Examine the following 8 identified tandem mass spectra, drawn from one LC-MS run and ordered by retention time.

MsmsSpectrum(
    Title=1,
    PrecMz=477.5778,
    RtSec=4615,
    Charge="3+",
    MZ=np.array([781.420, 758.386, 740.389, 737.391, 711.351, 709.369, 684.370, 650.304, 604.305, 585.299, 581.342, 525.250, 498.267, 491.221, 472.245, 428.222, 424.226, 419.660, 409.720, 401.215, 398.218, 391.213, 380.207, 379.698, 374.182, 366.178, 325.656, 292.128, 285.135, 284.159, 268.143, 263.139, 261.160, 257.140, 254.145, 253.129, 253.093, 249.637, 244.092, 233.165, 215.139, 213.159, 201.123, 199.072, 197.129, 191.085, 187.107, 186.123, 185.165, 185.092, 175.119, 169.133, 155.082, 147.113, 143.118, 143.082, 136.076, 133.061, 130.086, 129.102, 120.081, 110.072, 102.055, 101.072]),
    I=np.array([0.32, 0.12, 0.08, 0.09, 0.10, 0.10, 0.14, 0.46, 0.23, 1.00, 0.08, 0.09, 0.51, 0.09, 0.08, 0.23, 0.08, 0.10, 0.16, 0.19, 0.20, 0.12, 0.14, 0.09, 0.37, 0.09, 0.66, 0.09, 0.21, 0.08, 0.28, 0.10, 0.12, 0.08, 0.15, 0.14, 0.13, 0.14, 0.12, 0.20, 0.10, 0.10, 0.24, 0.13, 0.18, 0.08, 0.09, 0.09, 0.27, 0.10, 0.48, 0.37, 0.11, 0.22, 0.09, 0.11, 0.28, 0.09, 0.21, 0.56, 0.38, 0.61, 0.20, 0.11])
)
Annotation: {"y1+ +R": 175.12, "y3+ +PE": 401.22, "y4+ +P": 498.27, "y4++": 249.64, "y5+ +S": 585.30, "y6+ +V": 684.37, "y7+ +P": 781.42, "y7++": 391.21, "b2+ +HF": 285.14, "b5+ +VHE": 650.30, "b5++": 325.66, "b6++ +P": 374.18, "a2+": 257.14, "int(PV-CO)": 169.13, "int(SP)": 185.09, "int(VS)": 187.11, "int(PV)": 197.13, "int(PVS)": 284.16, "int(VHE)": 366.18, "imm E": 102.06, "imm H": 110.07, "imm F": 120.08}
Potential peptides:
1) HFVHEPVSPPER (99%)
Bond coverage: 7 of 11
Order taken from the database: H1-F2, V3-E5, P10-E11

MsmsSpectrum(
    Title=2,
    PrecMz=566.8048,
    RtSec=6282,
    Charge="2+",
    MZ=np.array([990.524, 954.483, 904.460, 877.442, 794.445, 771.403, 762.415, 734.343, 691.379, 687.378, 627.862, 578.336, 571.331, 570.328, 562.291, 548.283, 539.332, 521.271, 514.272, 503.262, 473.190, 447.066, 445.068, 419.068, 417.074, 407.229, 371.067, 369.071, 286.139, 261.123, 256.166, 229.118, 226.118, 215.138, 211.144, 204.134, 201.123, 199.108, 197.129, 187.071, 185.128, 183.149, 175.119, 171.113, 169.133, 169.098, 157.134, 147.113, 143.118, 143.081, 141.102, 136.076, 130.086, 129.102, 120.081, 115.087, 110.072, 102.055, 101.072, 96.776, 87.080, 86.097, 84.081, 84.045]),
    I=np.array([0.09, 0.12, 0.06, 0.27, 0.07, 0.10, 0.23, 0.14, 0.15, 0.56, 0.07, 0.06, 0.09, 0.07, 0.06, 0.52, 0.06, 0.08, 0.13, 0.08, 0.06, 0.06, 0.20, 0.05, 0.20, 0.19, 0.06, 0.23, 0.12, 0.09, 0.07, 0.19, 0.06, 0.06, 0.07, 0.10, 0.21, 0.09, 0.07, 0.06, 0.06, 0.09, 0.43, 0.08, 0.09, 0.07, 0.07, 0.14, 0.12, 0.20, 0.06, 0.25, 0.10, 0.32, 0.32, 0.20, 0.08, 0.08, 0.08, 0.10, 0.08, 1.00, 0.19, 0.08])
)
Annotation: {"y1+ +K": 147.11, "y3+ +PY": 407.23, "y4+ +N": 521.27, "y6+ +GI": 691.38, "y7+ +A": 762.42, "y8+ +D": 877.44, "y9+ +L": 990.52, "b2+ +AA": 143.08, "b3+ +L": 256.17, "y1-H2O+": 129.10, "y1-NH3+": 130.09, "y4-H2O+": 503.26, "a2+": 115.09, "imm K-NH3": 84.08, "imm L/I": 86.10, "imm Y": 136.08}
Potential peptides:
1) AALDAGINPYK (99%)
Bond coverage: 7 of 10
Order taken from the database: G6-I7, P9-Y10

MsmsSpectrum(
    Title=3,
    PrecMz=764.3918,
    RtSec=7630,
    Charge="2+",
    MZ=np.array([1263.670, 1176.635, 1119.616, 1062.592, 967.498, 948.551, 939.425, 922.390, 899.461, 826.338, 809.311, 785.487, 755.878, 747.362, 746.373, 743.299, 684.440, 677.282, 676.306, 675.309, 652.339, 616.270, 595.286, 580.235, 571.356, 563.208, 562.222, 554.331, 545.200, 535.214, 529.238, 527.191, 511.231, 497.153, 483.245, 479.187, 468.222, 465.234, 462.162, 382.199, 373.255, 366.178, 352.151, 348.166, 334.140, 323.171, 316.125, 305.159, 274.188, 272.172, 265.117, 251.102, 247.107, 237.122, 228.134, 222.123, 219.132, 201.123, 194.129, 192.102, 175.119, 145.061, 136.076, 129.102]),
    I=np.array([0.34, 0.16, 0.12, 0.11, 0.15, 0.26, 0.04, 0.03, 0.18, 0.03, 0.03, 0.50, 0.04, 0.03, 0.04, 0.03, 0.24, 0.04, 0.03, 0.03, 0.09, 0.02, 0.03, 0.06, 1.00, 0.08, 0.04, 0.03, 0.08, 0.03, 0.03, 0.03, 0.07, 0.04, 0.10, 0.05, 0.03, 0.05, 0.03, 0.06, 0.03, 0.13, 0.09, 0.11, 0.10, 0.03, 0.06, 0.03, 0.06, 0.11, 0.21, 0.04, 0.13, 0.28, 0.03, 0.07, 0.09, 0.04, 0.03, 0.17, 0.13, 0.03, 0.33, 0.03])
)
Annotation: {"y1+ +R": 175.12, "y2+ +V": 274.19, "y3+ +V": 373.26, "y5+ +PT": 571.36, "y6+ +I": 684.44, "y7+ +T": 785.49, "y8+ +Y": 948.55, "y9+ +N": 1062.59, "y10+ +G": 1119.62, "y11+ +G": 1176.64, "y12+ +S": 1263.67, "b2+ +YT": 265.12, "b3+ +S": 352.15, "b6+ +GGN": 580.24, "b7+ +Y": 743.30, "y5-NH3+": 554.33, "b2-H2O+": 247.11, "b3-H2O+": 334.14, "b6-H2O+": 562.22, "b6-NH3+": 563.21, "b8-H2O+": 826.34, "b9-H2O+": 939.43, "a2+": 237.12, "prec-NH3++": 755.88, "int(SG)": 145.06, "int(TV)": 201.12, "int(SGGN)": 316.13, "imm Y": 136.08}
Potential peptides:
1) YTSGGNYTIPTVVR (99%)
Bond coverage: 11 of 13
Order taken from the database: Y1-T2, P10-T11

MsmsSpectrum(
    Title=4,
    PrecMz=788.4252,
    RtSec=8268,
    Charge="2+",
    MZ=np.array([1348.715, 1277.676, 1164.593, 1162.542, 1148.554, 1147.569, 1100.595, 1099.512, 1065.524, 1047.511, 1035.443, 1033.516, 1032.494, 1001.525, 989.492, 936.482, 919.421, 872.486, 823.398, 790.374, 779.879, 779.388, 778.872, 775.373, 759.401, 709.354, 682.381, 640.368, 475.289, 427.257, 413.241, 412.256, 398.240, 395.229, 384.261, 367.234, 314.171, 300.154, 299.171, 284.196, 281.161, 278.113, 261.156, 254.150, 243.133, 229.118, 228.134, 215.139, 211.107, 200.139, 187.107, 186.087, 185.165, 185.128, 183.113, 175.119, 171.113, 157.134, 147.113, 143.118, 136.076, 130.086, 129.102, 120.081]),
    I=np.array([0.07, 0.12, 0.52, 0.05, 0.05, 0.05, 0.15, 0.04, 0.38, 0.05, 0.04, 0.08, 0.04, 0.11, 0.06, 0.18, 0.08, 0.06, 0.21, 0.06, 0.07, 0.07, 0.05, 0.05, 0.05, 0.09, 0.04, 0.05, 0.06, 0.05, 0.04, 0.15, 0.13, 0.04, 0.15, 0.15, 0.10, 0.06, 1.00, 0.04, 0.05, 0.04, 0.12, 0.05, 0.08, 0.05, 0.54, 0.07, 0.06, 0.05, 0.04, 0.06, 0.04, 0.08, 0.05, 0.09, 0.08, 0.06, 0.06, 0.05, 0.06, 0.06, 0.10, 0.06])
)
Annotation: {"y1+ +K": 147.11, "y2+ +N": 261.16, "y4+ +TI": 475.29, "y6+ +SM[+15.9949]": 709.35, "y7+ +N": 823.40, "y8+ +L": 936.48, "y9+ +E": 1065.52, "y10+ +V": 1164.59, "y11+ +I": 1277.68, "y12+ +A": 1348.72, "b2+ +LN": 228.13, "b3+ +A": 299.17, "b4+ +I": 412.26, "b6+ +VE": 640.37, "y1-H2O+": 129.10, "y1-NH3+": 130.09, "y7-CH4SO+": 759.40, "y8-CH4SO+": 872.49, "y9-CH4SO+": 1001.53, "y9-H2O+": 1047.51, "y10-CH4SO+": 1100.60, "y10-NH3+": 1147.57, "b2-NH3+": 211.11, "b3-H2O+": 281.16, "b4-NH3+": 395.23, "a2+": 200.14, "a4+": 384.26, "int(AI-CO)": 157.13, "int(AI)": 185.13, "int(NA)": 186.09, "int(TI)": 215.14, "int(VE)": 229.12, "int(EL)": 243.13, "int(AIV)": 284.20, "int(NAIV)": 398.24, "int(AIVE)": 413.24, "y10-NH3+ isotope": 1148.55}
Potential peptides:
1) LNAIVELNSM[+15.9949]TINK (99%)
Bond coverage: 10 of 13
Order taken from the database: L1-N2, S9-M10, T11-I12

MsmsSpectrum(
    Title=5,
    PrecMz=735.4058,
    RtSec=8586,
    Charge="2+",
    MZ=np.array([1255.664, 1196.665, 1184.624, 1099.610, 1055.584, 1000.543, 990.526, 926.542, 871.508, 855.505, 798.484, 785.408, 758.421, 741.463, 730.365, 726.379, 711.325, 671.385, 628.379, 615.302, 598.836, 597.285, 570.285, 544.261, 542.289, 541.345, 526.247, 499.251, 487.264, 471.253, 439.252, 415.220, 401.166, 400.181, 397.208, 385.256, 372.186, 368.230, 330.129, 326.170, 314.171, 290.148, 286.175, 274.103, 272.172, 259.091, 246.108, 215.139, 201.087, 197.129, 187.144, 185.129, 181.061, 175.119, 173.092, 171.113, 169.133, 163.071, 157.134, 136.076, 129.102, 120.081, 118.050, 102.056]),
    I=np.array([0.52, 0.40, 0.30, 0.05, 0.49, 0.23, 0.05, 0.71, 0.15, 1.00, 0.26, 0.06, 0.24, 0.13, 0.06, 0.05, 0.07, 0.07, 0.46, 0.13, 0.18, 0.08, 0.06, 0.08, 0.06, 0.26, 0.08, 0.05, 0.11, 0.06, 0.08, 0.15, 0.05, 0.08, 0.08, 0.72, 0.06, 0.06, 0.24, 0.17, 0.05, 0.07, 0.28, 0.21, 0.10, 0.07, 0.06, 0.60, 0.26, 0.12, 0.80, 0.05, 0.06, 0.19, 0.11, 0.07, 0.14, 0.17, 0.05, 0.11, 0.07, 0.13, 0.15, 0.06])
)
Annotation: {"y1+ +R": 175.12, "y3+ +PL": 385.26, "y5+ +GV": 541.35, "y6+ +S": 628.38, "y7+ +L": 741.46, "y8+ +G": 798.48, "y9+ +G": 855.51, "y10+ +A": 926.54, "y11+ +E": 1055.58, "y12+ +E": 1184.62, "y13+ +A": 1255.66, "b2+ +TL": 215.14, "b3+ +A": 286.18, "b4+ +E": 415.22, "b5+ +E": 544.26, "b6+ +A": 615.30, "y3-NH3+": 368.23, "b2-H2O+": 197.13, "b4-H2O+": 397.21, "b5-H2O+": 526.25, "b6-H2O+": 597.29, "b8-H2O+": 711.33, "a2+": 187.14, "int(LA-CO)": 157.13, "int(GL)": 171.11, "int(AE-CO)": 173.09, "int(LA)": 185.13, "int(AE)": 201.09, "int(EE)": 259.09, "int(LAE)": 314.17, "int(AEE)": 330.13, "int(AEEA)": 401.17, "imm E": 102.06}
Potential peptides:
1) TLAEEAGGLSGVPLR (90%)
Bond coverage: 11 of 14
Order taken from the database: T1-L2, G11-V12, P13-L14

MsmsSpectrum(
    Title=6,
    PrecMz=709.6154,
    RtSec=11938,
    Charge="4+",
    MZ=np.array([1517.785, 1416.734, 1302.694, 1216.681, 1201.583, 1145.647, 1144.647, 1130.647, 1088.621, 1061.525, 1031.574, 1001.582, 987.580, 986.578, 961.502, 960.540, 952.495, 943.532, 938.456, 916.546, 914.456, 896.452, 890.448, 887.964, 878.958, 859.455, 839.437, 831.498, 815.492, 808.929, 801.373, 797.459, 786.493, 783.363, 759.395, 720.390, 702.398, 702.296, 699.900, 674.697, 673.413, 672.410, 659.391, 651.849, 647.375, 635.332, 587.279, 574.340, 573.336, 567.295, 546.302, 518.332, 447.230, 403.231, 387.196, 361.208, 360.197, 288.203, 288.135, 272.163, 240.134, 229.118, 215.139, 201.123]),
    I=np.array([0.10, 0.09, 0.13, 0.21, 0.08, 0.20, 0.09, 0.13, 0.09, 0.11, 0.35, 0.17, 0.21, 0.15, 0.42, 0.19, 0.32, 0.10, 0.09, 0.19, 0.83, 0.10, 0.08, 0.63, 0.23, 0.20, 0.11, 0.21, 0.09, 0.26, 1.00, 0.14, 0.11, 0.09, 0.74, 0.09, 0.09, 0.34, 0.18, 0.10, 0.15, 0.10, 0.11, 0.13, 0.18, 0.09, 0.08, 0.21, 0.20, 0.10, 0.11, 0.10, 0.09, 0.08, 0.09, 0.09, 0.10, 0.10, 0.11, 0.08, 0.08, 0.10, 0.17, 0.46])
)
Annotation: {"y5+": 518.33, "y6+ +E": 647.38, "y8+ +AI": 831.50, "y9+ +E": 960.54, "y10+ +A": 1031.57, "y11+ +V": 1130.65, "y13+ +GD": 1302.69, "y13++": 651.85, "y14+ +N": 1416.73, "y15+ +T": 1517.79, "y15++": 759.40, "y16++ +V": 808.93, "y17++ +T": 859.46, "y18++ +G": 887.96, "y19++ +F": 961.50, "b6+": 587.28, "b8+ +DV": 801.37, "b9+ +L": 914.46, "b10+ +F": 1061.53, "b19++": 938.46, "y18-H2O++": 878.96, "y19-H2O++": 952.50, "b2-NH3+": 240.13, "b8-H2O+": 783.36, "b9-H2O+": 896.45, "b12-H2O+": 1201.58, "int(TV)": 201.12}
Potential peptides:
1) KQTGGDDVLFGTVTNGDVAEAIEAATKK (99%)
Bond coverage: 15 of 27
Order taken from the database: K1-D6, D7-V8, G16-D17, A21-I22, A24-K28

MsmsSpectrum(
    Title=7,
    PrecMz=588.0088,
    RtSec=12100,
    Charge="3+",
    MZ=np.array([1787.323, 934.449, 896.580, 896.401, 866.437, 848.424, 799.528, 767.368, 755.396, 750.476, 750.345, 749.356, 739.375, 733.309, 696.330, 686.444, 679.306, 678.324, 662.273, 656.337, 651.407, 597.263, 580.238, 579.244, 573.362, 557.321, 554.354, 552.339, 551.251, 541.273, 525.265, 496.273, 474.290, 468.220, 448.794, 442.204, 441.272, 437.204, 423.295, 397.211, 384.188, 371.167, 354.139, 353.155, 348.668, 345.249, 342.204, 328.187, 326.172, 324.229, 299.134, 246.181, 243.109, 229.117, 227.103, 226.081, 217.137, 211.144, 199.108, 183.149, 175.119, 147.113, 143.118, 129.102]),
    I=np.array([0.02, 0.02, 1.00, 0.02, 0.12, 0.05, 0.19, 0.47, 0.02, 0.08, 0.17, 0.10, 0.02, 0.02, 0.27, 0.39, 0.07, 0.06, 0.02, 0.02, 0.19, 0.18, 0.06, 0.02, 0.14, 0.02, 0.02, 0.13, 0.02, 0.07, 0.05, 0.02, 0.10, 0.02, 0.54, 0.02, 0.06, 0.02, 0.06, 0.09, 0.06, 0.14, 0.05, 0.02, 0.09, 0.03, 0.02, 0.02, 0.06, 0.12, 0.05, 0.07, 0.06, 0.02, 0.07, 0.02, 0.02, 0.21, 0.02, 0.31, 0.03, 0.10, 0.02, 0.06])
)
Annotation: {"y1+ +K": 147.11, "y2+ +V": 246.18, "y3+ +V": 345.25, "y4+ +E": 474.29, "y5+ +V": 573.36, "y6+ +L": 686.44, "y7+ +L": 799.53, "y8+ +P": 896.58, "y8++": 448.79, "b2+ +QN": 243.11, "b3+ +Q": 371.17, "b4+ +P": 468.22, "b5+ +E": 597.26, "b6+ +V": 696.33, "b7+ +A": 767.37, "b8+ +V": 866.44, "y1-H2O+": 129.10, "b2-NH3+": 226.08, "b3-H2O+": 353.16, "b3-NH3+": 354.14, "b5-NH3+": 580.24, "b6-H2O+": 678.32, "b6-NH3+": 679.31, "b7-H2O+": 749.36, "b7-NH3+": 750.35, "b8-H2O+": 848.42, "a7+": 739.38, "int(PL-CO)": 183.15, "int(PE-CO)": 199.11, "int(PL)": 211.14, "int(PE)": 227.10, "int(EV)": 229.12, "int(PLL)": 324.23, "int(PEV)": 326.17, "int(VEV)": 328.19, "int(LVE)": 342.20, "int(PEVA)": 397.21, "int(VPLL)": 423.30, "int(LVEV)": 441.27, "int(PEVAV)": 496.27, "int(PLLVE)": 552.34, "int(PLLVEV)": 651.41}
Potential peptides:
1) QNQPEVAVPLLVEVVK (99%)
Bond coverage: 14 of 15
Order taken from the database: Q1-N2

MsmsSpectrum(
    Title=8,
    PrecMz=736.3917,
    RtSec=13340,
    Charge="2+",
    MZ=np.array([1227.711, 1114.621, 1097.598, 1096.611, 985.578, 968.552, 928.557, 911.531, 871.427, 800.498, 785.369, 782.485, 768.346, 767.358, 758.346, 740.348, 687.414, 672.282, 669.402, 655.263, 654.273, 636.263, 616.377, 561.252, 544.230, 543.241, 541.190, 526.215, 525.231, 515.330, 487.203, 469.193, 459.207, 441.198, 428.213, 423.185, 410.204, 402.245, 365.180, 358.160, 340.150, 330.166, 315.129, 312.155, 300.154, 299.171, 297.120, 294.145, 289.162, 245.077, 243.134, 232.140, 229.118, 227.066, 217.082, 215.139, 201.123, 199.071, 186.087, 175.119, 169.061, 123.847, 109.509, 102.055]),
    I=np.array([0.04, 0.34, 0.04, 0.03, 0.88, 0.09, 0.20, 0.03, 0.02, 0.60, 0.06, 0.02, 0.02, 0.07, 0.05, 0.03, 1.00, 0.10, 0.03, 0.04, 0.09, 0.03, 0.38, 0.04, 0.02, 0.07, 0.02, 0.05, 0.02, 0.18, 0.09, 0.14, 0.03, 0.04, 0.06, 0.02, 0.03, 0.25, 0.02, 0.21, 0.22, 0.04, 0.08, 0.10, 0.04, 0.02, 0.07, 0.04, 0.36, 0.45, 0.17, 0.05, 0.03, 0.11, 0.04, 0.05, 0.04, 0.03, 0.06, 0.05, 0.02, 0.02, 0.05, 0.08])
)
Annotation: {"y1+ +R": 175.12, "y2+ +G": 232.14, "y3+ +G": 289.16, "y4+ +L": 402.25, "y5+ +L": 515.33, "y6+ +T": 616.38, "y7+ +A": 687.41, "y8+ +I": 800.50, "y9+ +Q": 928.56, "y10+ +G": 985.58, "y11+ +E": 1114.62, "y12+ +L": 1227.71, "b2+ +ED": 245.08, "b3+ +L": 358.16, "b4+ +E": 487.20, "b5+ +G": 544.23, "b6+ +Q": 672.28, "b7+ +I": 785.37, "y7-H2O+": 669.40, "y8-H2O+": 782.49, "y9-NH3+": 911.53, "y10-NH3+": 968.55, "y11-H2O+": 1096.61, "y11-NH3+": 1097.60, "b2-H2O+": 227.07, "b3-H2O+": 340.15, "b4-H2O+": 469.19, "b5-H2O+": 526.22, "b6-H2O+": 654.27, "b7-H2O+": 767.36, "b7-NH3+": 768.35, "a1+": 102.06, "a2+": 217.08, "a3+": 330.17, "a4+": 459.21, "int(GQ)": 186.09, "int(DL-CO)": 201.12, "int(TL)": 215.14, "int(DL)": 229.12, "int(LE)": 243.13, "int(EGQ-H2O)": 297.12, "int(GQI)": 299.17, "int(LEG)": 300.15, "int(EGQ)": 315.13, "int(LEGQ)": 428.21}
Potential peptides:
1) EDLEGQIATLLGGR (99%)
Bond coverage: 12 of 13
Order taken from the database: E1-D2

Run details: Digested with trypsin. Peptides were fragmented with HCD and the spectra were recorded on Q Exactive.